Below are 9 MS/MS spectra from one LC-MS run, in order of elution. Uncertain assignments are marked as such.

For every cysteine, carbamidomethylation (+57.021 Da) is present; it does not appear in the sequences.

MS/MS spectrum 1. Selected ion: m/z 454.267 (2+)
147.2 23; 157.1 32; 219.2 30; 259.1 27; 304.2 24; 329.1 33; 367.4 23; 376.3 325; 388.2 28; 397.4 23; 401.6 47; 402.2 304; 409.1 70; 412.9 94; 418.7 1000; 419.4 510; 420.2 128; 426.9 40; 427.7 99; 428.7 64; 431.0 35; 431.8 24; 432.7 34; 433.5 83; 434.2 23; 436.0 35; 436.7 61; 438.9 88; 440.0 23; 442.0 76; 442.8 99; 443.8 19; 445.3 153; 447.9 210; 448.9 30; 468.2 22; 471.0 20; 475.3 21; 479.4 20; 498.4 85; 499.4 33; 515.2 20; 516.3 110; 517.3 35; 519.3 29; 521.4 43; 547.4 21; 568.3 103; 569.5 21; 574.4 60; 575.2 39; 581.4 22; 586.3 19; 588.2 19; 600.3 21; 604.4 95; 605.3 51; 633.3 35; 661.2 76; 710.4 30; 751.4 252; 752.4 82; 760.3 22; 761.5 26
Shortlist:
  GVFSELKK (confidence 90%)
Chemical formula: C42H70N10O12
Annotated peaks:
147.2 → y1+ +K
388.2 → y3+ +LK
604.4 → y5+ +SE
751.4 → y6+ +F
376.3 → y6++
157.1 → b2+ +GV
304.2 → b3+ +F
633.3 → b6+ +SEL
761.5 → b7+ +K
586.3 → y5-H2O+
445.3 → precursor-H2O++
752.4 → y6+ isotope

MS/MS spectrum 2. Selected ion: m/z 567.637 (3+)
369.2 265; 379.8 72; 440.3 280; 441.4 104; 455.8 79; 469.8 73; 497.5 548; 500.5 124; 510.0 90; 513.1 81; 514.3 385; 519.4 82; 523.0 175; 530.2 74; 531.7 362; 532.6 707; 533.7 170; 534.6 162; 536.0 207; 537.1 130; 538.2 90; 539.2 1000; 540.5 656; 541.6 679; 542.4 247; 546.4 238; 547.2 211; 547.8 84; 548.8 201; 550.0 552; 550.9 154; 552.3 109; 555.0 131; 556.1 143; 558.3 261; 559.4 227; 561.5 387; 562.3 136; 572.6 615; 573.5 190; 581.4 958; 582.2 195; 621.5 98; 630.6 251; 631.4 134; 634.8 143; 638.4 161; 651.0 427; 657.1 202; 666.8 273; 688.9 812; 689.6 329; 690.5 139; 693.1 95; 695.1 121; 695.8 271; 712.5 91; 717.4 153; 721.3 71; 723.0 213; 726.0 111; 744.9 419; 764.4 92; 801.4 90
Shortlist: unassigned

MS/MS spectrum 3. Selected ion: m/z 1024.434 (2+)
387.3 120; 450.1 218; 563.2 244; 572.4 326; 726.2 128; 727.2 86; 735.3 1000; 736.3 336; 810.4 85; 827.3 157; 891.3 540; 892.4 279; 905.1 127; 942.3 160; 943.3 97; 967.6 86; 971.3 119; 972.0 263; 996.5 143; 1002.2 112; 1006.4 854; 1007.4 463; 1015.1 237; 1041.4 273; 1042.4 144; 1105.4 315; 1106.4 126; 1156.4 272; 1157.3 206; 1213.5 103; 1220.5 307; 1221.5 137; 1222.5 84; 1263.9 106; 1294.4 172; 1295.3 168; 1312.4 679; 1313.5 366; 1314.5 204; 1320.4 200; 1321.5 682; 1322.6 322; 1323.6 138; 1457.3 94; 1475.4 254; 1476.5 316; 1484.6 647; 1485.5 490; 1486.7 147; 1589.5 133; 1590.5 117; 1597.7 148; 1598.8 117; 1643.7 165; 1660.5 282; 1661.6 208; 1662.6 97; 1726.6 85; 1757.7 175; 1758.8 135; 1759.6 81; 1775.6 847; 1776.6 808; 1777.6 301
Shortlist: no confident match

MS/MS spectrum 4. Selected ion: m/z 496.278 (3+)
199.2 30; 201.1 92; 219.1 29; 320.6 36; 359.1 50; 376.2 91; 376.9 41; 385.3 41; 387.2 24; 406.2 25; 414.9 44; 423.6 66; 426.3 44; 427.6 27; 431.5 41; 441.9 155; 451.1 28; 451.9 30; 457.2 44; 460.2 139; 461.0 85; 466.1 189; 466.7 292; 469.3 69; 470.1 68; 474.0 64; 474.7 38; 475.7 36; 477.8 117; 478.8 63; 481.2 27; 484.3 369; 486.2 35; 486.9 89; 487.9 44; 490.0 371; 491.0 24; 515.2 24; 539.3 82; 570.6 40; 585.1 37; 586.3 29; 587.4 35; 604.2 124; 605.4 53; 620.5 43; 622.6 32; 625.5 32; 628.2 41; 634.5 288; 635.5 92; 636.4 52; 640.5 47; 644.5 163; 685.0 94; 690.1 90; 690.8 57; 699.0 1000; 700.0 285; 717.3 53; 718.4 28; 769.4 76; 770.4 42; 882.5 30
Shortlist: no reliable match

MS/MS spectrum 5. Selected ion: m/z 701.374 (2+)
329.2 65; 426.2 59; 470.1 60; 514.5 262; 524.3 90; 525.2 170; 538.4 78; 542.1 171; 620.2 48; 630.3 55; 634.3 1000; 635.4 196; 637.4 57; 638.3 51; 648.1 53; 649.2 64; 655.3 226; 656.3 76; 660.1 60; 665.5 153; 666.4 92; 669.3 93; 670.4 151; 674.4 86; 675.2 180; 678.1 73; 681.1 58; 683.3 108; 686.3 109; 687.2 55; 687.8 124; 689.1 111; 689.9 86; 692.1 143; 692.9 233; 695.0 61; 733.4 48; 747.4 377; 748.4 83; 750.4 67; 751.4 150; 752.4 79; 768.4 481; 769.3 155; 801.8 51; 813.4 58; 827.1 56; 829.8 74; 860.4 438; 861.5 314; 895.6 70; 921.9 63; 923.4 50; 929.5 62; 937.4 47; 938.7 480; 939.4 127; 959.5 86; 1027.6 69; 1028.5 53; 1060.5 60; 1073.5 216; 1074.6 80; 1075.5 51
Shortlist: no peptide assigned

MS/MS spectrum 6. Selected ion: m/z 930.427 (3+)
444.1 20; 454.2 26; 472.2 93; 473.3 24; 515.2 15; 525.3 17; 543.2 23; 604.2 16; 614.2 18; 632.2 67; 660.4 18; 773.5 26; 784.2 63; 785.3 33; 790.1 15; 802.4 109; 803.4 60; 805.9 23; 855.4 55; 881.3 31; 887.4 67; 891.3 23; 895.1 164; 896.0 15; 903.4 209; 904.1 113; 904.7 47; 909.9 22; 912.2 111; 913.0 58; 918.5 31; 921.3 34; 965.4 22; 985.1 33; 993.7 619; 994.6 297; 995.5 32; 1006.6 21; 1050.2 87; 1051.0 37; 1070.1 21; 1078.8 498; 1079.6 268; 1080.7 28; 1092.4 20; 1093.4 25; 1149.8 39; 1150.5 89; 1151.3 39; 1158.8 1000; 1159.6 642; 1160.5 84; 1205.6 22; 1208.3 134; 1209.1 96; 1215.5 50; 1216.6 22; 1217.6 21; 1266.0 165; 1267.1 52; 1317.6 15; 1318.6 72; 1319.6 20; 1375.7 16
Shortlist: no confident match

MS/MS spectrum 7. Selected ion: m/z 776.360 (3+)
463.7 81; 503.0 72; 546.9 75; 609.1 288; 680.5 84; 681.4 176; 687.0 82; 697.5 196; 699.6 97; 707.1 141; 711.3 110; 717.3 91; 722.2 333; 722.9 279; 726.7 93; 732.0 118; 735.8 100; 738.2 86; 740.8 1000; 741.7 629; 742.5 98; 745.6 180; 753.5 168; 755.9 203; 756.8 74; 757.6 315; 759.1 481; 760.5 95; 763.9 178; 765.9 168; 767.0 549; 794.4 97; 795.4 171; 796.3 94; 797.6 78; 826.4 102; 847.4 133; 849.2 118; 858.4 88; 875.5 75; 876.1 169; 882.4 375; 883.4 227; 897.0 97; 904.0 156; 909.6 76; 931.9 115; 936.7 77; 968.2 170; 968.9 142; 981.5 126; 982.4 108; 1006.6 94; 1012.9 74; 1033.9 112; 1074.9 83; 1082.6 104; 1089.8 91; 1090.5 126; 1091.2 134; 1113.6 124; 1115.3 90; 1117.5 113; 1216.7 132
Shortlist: unassigned

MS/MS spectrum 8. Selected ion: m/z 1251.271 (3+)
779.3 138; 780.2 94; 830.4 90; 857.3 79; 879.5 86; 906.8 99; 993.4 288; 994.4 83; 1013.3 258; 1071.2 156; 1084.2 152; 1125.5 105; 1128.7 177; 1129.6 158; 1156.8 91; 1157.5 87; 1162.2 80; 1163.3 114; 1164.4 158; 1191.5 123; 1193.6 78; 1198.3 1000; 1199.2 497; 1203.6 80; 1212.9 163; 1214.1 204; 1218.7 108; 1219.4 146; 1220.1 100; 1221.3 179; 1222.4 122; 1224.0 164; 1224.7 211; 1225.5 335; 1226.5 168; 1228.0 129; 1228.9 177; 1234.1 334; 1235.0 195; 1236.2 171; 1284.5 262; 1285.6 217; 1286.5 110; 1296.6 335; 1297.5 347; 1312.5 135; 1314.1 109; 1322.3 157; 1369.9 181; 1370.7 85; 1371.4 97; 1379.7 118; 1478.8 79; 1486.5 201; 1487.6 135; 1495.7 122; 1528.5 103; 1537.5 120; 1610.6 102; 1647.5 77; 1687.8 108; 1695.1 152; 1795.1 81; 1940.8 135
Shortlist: not identified

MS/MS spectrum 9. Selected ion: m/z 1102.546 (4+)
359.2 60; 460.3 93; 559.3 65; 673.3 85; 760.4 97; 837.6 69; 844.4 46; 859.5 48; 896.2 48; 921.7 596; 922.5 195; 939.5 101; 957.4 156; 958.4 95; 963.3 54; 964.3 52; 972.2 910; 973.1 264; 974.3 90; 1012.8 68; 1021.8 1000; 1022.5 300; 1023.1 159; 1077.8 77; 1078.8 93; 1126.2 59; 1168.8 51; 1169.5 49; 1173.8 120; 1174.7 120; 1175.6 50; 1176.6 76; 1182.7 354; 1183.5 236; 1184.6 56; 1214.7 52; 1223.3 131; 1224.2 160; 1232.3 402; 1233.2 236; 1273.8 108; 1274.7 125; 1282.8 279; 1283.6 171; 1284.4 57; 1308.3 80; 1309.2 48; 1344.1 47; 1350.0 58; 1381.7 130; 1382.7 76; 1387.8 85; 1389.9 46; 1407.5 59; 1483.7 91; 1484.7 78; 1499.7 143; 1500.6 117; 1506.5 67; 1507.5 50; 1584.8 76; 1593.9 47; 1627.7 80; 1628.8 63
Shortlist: not identified

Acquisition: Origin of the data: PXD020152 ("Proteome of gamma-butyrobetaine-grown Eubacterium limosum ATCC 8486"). The sample derives from Eubacterium limosum. Proteome of Eubacterium limosum grown on gamma-butyrobetaine to identify enzymes for its demethylation. Four biological replicate cultures were analyzed; comparison to lactate-grown cells comes from earlier datasets. The sample: strain: ATCC 8486; genome: CP019962.1; material: cells; treatment: gamma-butyrobetaine as growth substrate; dose: 50 mM; medium: defined anaerobic low salt medium. Proteins were proteolysed with trypsin. Mass spectrometer used: Orbitrap Fusion. Low-resolution MS/MS; allow 0.5 m/z on fragment masses.